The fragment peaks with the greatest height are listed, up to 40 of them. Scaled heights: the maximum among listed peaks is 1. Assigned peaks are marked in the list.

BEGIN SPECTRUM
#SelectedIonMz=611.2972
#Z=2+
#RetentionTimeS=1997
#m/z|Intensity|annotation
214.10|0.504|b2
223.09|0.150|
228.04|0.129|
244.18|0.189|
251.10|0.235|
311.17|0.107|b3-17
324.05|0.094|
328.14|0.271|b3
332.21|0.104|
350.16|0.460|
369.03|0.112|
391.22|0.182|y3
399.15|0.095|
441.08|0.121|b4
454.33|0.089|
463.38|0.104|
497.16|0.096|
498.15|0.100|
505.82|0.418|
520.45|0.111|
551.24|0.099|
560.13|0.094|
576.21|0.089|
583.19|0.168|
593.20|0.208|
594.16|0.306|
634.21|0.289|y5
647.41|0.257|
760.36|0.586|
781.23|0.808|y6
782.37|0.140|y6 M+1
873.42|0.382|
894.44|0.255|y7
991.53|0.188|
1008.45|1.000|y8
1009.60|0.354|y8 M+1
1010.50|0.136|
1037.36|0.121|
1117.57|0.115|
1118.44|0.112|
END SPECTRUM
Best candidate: NVNIFNESER
P(correct): 99%
Precursor mass error: +1.0 ppm | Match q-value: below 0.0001 | Observed mass: 1220.580 Da | Order taken from the database: N1-V2, N6-E7, S8-R10

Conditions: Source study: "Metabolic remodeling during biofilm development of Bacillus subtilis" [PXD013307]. The material is from Bacillus subtilis subsp. subtilis NCIB 3610 = ATCC 6051 = DSM 10. The sample: strain: NCIB 3610; material: pellicle biofilm cells; time: 32 h. The digestion used trypsin. Frag. method: HCD. Expect fragment mass errors of up to 0.5 m/z.